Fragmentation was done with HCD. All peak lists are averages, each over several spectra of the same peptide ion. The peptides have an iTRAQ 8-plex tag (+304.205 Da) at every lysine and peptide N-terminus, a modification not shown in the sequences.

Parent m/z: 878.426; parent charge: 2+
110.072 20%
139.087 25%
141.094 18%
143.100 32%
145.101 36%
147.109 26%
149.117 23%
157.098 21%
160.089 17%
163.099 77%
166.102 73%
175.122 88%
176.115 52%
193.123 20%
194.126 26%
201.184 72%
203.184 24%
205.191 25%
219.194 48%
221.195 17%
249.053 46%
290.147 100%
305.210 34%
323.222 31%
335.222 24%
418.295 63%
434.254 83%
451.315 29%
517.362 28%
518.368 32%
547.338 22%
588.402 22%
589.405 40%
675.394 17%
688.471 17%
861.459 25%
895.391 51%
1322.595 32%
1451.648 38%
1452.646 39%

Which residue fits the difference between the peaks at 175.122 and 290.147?
Peak-to-peak difference 115.025; matches aspartate (D), residue mass 115.027.

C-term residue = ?
Arginine, R.

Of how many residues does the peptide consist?
13 residues in total.

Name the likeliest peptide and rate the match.
ELQADAQAYGDDR
How sure: very strong
Other possibilities: none found

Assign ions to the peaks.
y_1 at 175.122 | y_2 at 290.147 | whole tag at 305.210 | b_1 at 434.254 | b_2 at 547.338 | b_3 at 675.394 | b_5 at 861.459 | y_8 at 895.391 | y_12 at 1322.595